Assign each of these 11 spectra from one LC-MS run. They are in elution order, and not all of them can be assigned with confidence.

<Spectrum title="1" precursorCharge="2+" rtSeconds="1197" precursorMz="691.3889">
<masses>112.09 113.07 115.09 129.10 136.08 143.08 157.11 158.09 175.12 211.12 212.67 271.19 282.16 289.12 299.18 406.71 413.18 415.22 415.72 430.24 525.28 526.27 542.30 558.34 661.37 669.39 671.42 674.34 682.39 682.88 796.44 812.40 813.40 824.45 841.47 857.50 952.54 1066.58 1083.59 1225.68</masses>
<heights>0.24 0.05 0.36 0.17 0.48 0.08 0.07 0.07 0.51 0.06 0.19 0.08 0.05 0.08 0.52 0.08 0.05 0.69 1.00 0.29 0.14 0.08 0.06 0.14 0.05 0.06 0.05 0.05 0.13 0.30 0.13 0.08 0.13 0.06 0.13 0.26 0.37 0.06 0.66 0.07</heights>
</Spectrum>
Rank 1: unidentified
Neutral mass: 1380.763 Da

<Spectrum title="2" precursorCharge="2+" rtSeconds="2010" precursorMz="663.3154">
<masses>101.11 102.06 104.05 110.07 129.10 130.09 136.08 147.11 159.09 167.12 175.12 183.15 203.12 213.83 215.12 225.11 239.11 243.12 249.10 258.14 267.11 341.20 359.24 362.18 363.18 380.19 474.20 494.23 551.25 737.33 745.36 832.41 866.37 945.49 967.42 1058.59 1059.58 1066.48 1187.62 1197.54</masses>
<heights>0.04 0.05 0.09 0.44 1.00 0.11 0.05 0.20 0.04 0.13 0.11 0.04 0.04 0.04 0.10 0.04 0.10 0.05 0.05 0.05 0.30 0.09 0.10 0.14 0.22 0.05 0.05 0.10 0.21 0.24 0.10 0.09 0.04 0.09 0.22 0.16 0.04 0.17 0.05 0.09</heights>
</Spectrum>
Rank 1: none found
Neutral mass: 1324.616 Da

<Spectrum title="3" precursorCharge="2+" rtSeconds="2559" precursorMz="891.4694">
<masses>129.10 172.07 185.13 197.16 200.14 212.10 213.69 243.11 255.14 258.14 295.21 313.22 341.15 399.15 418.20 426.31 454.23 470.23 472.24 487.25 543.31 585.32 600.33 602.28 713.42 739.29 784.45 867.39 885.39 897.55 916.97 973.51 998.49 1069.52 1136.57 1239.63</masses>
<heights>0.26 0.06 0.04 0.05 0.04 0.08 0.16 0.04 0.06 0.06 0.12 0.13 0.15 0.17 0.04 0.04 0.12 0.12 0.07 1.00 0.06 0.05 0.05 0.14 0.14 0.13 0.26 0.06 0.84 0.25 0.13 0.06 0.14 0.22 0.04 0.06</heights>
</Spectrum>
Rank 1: K(+14.02)AVSE(+14.02)GIAIPADDPNEK (weak, 45%)
Neutral mass: 1780.924 Da
Peak annotations: y4 487.25, y5 +D 602.28, y8 +PAD 885.39, y9 +I 998.49, y10 +A 1069.52, y12 +GI 1239.63, b3 +K(+14.02)AV 313.22, b5 +SE(+14.02) 543.31, b6 +G 600.33, b7 +I 713.42, b8 +A 784.45, b9 +I 897.55, y1-H2O 129.10, y2-H2O 258.14, y4-NH3 470.23, y8-H2O 867.39, b3-H2O 295.21, internal IA 185.13, internal PN 212.10, internal PNE 341.15, internal PADD 399.15

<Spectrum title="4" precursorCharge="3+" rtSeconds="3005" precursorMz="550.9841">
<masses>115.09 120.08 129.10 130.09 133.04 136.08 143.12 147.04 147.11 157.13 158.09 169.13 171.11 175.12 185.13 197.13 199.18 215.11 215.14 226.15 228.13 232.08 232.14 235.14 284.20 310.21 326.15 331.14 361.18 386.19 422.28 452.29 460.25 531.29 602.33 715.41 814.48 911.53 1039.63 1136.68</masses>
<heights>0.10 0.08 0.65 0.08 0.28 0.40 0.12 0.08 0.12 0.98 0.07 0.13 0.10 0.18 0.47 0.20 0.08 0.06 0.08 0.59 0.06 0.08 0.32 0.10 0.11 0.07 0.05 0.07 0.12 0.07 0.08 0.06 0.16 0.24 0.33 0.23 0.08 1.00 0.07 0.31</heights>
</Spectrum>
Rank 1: GIVAC(+71.04)PKPVIAAVEGR (moderate, 70%)
Neutral mass: 1649.930 Da
Peak annotations: y1 +R 175.12, y2 +G 232.14, y3 +E 361.18, y4 +V 460.25, y5 +A 531.29, y6 +A 602.33, y7 +I 715.41, y8 +V 814.48, y9 +P 911.53, y10 +K 1039.63, y11 +P 1136.68, b2 +GI 171.11, y1-NH3 158.09, y2-NH3 215.11, a2 143.12, internal IVA 284.20, internal PVI 310.21, internal PKPV 422.28, internal PVIAA 452.29

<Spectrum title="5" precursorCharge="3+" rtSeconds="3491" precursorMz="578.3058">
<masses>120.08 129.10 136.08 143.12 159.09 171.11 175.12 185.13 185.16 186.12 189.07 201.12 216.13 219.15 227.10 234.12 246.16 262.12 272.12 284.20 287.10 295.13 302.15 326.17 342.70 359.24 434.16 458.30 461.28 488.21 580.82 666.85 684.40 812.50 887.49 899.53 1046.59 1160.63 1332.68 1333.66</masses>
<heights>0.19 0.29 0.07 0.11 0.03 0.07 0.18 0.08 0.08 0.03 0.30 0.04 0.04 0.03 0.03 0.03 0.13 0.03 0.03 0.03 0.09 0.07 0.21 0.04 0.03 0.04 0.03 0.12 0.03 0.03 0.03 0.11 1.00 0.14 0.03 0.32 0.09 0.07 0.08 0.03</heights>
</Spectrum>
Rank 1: no peptide assigned
Neutral mass: 1731.896 Da

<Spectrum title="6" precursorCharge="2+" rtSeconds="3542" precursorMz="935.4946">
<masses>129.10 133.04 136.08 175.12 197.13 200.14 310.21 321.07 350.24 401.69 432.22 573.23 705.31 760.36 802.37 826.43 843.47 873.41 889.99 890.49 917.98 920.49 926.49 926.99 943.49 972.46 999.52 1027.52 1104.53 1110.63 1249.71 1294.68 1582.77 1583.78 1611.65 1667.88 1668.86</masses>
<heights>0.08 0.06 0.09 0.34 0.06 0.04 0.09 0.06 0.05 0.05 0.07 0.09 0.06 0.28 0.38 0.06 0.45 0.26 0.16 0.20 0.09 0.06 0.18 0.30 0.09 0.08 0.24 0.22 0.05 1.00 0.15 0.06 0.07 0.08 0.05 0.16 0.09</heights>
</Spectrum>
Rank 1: GIC(+57.02)C(+57.02)LRPGIPGLSSNIR (strong, 90%)
Explained intensity: 59%; Neutral mass: 1868.975 Da
Peak annotations: y1 +R 175.12, y8 843.47, y11 +PGI 1110.63, b6 760.36, b9 +PGI 1027.52, b12 +PGL 1294.68, b15 +SSN 1582.77, y12-NH3 1249.71, a9 999.52, p-H2O++ 926.49, internal C(+57.02)C(+57.02) 321.07, immonium C(cam) 133.04, p-H2O++ 13C 926.99, b15 13C 1583.78

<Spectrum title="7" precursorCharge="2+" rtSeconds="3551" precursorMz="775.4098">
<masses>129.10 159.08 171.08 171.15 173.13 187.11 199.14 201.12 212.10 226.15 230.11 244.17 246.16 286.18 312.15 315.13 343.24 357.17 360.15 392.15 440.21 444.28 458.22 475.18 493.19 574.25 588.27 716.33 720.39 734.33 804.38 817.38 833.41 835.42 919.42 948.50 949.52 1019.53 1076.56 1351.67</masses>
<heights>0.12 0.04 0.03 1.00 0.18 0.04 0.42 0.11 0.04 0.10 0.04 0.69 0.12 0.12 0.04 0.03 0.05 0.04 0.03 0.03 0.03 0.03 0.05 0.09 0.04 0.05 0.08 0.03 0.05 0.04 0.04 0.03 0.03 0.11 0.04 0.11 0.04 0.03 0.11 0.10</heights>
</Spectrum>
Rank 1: VVSSTGALDFT(+27.99)TVPK (moderate, 80%); VVSSTGALDFTT(+27.99)VPK (very weak, 10%)
Protein: Dihydrolipoyl dehydrogenase (SAMN04488557_3216, A0A1I7NS93); Residues: 159-173; Neutral mass: 1548.805 Da
Peak annotations (first sequence): y2 +PK 244.17, y3 +V 343.24, y4 +T 444.28, y6 +FT(+27.99) 720.39, y7 +D 835.42, y8 +L 948.50, y9 +A 1019.53, y10 +G 1076.56, y13 +SST 1351.67, b2 +VV 199.14, b3 +S 286.18, y1-H2O 129.10, y2-H2O 226.15, a2 171.15, internal TG 159.08, internal TV-CO 173.13, internal VS 187.11, internal TV 201.12, internal TGA-H2O 212.10, internal TGA 230.11, internal GALD 357.17, internal DFT(+27.99) 392.15, internal DFT(+27.99)T 493.19

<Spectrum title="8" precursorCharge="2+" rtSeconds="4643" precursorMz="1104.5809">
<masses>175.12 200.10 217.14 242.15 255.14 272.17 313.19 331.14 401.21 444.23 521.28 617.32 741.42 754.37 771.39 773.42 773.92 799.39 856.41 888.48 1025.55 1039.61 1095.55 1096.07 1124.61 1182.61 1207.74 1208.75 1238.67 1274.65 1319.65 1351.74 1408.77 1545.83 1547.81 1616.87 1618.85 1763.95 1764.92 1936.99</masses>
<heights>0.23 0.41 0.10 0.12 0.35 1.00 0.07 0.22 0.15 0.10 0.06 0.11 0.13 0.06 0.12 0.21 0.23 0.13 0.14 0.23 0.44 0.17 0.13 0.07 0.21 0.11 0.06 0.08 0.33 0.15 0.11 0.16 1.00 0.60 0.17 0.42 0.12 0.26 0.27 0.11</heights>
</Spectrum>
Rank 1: GAALMFAHGLNVHFNLIEPR at M+1 (very strong, 99%)
Explained intensity: 78%; Protein: Ketol-acid reductoisomerase (NADP(+)) (ilvC, N0B7W5); Residues: 101-120; Neutral mass: 2207.147 Da (M+1 peak)
Peak annotations: y1 +R 175.12, y2 +P 272.17, y3 +E 401.21, y6 +NLI 741.42, y7 +F 888.48, y8 +H 1025.55, y9 +V 1124.61, y10 +N 1238.67, y11 +L 1351.74, y12 +G 1408.77, y13 +H 1545.83, y13++ 773.42, y14 +A 1616.87, y15 +F 1763.95, b3 +GAA 200.10, b4 +L 313.19, b5 +M 444.23, b8 +FAH 799.39, b9 +G 856.41, b12 +LNV 1182.61, b13 +H 1319.65, y2-NH3 255.14, a8 771.39, y13++ 13C 773.92

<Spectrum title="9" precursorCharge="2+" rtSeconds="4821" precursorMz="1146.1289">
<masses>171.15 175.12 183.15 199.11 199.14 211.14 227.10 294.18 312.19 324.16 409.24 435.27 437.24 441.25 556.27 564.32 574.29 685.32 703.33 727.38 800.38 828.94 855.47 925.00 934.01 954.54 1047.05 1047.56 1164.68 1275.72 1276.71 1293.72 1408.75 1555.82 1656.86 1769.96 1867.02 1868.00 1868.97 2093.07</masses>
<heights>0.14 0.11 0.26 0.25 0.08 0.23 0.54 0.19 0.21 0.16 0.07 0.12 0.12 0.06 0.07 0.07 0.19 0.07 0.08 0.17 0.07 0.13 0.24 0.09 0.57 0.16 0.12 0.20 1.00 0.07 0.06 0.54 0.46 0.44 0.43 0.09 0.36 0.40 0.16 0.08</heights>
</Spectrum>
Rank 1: unassigned
Neutral mass: 2290.243 Da

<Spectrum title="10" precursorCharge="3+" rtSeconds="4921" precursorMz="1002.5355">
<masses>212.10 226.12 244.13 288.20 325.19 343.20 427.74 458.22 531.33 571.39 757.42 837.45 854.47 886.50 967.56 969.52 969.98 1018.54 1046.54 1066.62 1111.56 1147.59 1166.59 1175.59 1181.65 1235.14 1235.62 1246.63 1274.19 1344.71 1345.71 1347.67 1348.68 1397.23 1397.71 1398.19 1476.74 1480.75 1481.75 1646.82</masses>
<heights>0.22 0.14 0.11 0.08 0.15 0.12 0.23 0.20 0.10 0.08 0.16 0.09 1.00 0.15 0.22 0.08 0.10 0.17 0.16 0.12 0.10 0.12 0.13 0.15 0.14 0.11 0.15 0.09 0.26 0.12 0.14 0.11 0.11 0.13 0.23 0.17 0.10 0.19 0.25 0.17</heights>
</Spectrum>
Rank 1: DKVDPYLRPLYDALYDVLPPEKVER at M+2 (strong, 90%)
Explained intensity: 47%; Neutral mass: 3004.585 Da (M+2 peak)
Peak annotations: y4 531.33, y6 +PE 757.42, y7 +P 854.47, y7++ 427.74, y8 +L 967.56, y9 +V 1066.62, y10 +D 1181.65, y11 +Y 1344.71, b2 +DK 244.13, b3 +V 343.20, b4 +D 458.22, y7-NH3 837.45, b2-H2O 226.12, b3-H2O 325.19, b8-H2O 969.52, y11 13C 1345.71

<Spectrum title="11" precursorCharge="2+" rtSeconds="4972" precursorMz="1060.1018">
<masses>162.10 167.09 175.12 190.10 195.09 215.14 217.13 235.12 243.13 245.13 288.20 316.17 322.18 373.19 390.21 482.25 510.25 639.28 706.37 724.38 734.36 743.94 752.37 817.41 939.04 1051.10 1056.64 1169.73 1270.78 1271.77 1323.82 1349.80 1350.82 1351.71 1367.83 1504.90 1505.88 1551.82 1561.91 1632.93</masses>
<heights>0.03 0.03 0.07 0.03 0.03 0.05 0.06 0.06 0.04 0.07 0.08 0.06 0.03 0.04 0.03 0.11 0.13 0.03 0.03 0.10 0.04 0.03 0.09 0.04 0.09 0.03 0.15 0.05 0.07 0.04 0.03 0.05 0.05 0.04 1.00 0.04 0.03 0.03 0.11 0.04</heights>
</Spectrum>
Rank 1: ELPFAGHPTIGTAVLLAE(+14.02)LR (moderate, 80%)
Neutral mass: 2118.189 Da
Peak annotations: y1 +R 175.12, y2 +L 288.20, y10 1056.64, y11 +I 1169.73, y12 +T 1270.78, y13 +P 1367.83, y14 +H 1504.90, y15 +G 1561.91, y16 +A 1632.93, y18++ +PF 939.04, b2 +EL 243.13, b7 752.37, y13-H2O 1349.80, y13-NH3 1350.82, y14-H2O++ 743.94, b3-H2O 322.18, b7-H2O 734.36, a2 215.14, a7 724.38, p-H2O++ 1051.10, internal GH-CO 167.09, internal GH 195.09, internal PF-CO 217.13, internal HP 235.12, internal PF 245.13, internal PFA 316.17, internal PFAG 373.19, internal PFAGH 510.25

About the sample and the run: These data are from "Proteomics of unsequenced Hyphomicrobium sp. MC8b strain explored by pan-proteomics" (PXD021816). Taxonomy: Hyphomicrobium sp. MC8b. Sample conditions: strain: MC8b; material: cells; medium: mineral minimal medium; time: exponential phase; genome: PRJEB40967. Protease used: trypsin. The mass spectrometer was Q Exactive HF.